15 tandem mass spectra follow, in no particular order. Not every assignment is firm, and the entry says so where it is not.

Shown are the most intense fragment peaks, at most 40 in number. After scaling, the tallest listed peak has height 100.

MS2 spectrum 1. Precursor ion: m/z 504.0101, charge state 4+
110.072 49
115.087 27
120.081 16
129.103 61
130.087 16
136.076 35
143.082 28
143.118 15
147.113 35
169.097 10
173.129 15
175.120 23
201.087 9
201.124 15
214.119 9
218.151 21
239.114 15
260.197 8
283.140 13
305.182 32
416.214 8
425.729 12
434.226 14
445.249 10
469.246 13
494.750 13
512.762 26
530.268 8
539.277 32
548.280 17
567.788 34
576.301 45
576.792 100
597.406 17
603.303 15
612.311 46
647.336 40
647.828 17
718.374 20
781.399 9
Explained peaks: no assignments
Top hit: no confident match

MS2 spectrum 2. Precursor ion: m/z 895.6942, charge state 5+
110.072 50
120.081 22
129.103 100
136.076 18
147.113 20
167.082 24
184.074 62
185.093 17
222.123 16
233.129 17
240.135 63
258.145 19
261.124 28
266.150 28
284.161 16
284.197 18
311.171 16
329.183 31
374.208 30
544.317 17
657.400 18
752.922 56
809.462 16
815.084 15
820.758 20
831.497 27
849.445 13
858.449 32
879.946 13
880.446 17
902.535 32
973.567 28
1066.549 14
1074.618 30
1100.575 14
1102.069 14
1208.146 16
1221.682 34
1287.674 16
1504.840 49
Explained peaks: no assignments
Top hit: unidentified

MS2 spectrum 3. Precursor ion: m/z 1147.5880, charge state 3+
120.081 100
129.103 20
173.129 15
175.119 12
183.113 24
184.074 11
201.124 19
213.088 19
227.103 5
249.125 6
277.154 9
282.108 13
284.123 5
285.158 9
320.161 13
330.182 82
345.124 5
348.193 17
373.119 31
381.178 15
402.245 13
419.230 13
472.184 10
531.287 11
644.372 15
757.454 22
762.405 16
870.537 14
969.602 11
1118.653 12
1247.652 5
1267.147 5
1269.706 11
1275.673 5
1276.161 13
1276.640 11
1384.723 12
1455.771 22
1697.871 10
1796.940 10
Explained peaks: no assignments
Top hit: unknown

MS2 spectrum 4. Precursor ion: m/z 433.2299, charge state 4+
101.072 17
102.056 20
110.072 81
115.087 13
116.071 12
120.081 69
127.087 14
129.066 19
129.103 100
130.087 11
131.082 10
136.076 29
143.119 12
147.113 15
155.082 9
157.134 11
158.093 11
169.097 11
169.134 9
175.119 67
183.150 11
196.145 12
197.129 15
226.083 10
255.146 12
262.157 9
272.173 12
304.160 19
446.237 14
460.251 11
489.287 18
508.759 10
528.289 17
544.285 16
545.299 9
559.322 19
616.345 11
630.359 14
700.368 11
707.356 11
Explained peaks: no assignments
Top hit: unassigned

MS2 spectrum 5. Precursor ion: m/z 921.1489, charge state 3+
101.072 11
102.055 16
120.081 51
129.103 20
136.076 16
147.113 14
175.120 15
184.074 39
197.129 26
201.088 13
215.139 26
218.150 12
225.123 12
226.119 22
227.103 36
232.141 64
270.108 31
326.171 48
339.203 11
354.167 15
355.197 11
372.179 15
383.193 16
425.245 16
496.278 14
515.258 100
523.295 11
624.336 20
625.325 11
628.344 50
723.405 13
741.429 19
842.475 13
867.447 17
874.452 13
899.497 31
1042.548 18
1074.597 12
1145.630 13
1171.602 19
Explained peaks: no assignments
Top hit: unidentified

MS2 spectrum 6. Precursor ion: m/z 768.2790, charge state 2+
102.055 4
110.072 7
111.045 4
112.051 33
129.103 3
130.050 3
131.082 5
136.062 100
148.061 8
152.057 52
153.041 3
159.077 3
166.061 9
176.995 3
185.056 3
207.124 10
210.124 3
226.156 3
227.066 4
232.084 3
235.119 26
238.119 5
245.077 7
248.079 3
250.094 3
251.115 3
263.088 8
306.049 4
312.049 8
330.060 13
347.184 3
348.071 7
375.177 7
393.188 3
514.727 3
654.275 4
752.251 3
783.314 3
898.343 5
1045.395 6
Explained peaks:
m/z 148.061: y1+
m/z 263.088: y2+
m/z 159.077: b2+
m/z 393.188: b4+
m/z 130.050: y1-H2O+
m/z 245.077: y2-H2O+
m/z 1045.395: y9-H3PO4+
m/z 238.119: b3-H2O+
m/z 375.177: b4-H2O+
m/z 131.082: a2+
m/z 102.055: immonium E
m/z 110.072: immonium H
Top hit: GTPHPKDT(+79.97)DDEDE, probability 80%; alternatively none of these, probability 20%

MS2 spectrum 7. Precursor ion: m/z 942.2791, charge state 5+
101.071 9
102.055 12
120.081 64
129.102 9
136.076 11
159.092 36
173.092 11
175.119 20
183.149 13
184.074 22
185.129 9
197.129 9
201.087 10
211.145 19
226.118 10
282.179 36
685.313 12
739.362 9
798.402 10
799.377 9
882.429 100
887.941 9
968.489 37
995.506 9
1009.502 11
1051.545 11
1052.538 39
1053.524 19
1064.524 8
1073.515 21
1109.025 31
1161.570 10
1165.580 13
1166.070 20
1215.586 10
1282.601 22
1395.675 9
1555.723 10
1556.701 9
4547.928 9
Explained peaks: no assignments
Top hit: no confident match

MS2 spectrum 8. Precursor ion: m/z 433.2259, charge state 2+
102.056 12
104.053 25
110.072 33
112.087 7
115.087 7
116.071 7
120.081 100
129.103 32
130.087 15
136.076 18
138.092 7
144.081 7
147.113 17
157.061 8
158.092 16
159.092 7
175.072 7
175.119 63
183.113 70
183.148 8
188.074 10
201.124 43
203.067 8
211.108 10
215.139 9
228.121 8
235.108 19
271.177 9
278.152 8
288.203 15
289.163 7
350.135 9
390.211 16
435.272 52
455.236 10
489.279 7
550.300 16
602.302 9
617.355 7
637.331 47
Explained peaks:
m/z 175.119: y1+
m/z 288.203: y2+
m/z 435.272: y3+
m/z 550.300: y4+
m/z 637.331: y5+
m/z 158.092: y1-NH3+
m/z 271.177: y2-NH3+
m/z 211.108: b2-H2O+
m/z 102.056: a1+
m/z 201.124: a2+
m/z 175.072: internal SD-CO
m/z 203.067: internal SD
m/z 350.135: internal SDF
m/z 112.087: immonium R-NH3
m/z 120.081: immonium F
Top hit: EVSDFLR, probability 95%
Stretches of unproven order: E1-V2

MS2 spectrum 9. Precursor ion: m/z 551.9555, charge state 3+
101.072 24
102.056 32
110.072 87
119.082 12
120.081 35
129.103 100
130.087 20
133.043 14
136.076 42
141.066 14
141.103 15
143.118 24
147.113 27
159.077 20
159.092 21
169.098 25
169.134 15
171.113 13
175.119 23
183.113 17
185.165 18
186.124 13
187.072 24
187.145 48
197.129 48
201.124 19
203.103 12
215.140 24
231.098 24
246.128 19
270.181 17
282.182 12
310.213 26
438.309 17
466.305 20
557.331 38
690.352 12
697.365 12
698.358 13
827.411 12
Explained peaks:
m/z 147.113: y1+
m/z 557.331: y5+
m/z 129.103: y1-H2O+
m/z 130.087: y1-NH3+
m/z 697.365: y14-NH3++
m/z 102.056: immonium E
Top hit: DKGLSPEEAGLPAIEK, probability 60%; alternatively GELVTEVEVGDHAGIK isolated at M+1, probability 10%; alternatively none of these, probability 30%
Different peptides fit this precursor.

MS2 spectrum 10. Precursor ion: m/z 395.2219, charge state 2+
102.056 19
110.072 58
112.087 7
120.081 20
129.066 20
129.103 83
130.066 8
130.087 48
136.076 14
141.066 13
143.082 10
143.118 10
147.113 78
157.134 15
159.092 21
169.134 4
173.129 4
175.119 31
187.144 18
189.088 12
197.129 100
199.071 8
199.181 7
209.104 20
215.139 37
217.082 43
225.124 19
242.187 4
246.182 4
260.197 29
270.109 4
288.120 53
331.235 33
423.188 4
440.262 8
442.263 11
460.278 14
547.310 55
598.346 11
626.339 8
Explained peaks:
m/z 147.113: y1+
m/z 260.197: y2+
m/z 331.235: y3+
m/z 460.278: y4+
m/z 547.310: y5+
m/z 129.103: y1-H2O+
m/z 130.087: y1-NH3+
m/z 242.187: y2-H2O+
m/z 442.263: y4-H2O+
m/z 225.124: b2-H2O+
m/z 102.056: a1+
m/z 215.139: a2+
m/z 270.109: internal SEA-H2O
m/z 288.120: internal SEA
Top hit: ELSEALK, probability 90%
Stretches of unproven order: E1-L2

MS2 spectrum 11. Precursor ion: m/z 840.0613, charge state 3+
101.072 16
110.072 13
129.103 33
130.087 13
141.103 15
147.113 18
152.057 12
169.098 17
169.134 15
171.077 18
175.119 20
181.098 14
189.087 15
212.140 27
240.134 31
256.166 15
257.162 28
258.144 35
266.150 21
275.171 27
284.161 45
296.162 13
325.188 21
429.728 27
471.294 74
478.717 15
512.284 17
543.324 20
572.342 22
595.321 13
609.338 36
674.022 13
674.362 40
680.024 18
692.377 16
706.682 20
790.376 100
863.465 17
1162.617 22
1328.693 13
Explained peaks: no assignments
Top hit: no peptide assigned

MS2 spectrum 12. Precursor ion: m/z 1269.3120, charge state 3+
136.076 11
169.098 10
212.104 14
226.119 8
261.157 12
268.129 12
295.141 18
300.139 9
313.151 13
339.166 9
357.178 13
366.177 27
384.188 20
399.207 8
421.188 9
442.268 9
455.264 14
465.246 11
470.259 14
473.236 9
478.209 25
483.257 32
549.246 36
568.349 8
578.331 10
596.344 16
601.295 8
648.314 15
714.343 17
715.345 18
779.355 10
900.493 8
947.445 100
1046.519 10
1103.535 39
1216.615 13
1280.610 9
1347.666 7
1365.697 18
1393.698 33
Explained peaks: no assignments
Top hit: none found

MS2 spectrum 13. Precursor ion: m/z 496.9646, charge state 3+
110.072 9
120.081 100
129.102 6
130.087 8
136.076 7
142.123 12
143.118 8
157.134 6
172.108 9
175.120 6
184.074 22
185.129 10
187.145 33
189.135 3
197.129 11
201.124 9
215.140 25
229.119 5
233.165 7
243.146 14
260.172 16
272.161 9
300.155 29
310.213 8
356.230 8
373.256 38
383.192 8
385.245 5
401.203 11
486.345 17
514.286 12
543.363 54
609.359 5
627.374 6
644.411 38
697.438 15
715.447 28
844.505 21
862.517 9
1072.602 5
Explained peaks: no assignments
Top hit: no reliable match

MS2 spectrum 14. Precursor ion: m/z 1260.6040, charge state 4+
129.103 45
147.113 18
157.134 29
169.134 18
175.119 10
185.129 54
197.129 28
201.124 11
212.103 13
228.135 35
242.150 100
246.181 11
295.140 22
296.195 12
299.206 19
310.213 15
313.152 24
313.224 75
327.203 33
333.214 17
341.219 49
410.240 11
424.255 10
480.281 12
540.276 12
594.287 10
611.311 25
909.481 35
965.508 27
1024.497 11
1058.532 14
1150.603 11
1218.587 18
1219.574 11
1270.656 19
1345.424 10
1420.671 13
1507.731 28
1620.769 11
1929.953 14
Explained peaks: no assignments
Top hit: no peptide assigned

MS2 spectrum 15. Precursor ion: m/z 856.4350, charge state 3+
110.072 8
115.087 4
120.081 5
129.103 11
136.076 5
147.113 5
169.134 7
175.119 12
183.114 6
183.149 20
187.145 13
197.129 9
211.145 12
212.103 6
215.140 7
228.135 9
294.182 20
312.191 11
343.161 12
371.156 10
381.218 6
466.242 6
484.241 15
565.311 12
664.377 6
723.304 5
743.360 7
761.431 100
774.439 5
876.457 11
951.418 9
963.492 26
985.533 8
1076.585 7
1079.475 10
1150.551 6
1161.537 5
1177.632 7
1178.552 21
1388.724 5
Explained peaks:
m/z 175.119: y1+
m/z 743.360: y14++
m/z 774.439: b6+
m/z 985.533: b8+
m/z 136.076: immonium Y
Top hit: MRLPYIPNPPPTSSDAEQAIVDR, probability 60%; alternatively none of these, probability 40%

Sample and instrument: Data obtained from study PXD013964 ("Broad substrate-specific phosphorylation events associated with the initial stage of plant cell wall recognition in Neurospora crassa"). The sample was sourced from Neurospora crassa. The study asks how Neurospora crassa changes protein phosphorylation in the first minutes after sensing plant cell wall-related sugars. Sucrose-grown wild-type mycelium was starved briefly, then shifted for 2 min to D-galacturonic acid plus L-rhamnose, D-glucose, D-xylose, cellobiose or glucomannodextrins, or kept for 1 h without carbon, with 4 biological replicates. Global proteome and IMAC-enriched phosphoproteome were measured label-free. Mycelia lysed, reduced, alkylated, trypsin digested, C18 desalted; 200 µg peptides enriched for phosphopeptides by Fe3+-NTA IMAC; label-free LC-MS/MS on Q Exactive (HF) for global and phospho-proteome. Digestion enzyme: trypsin.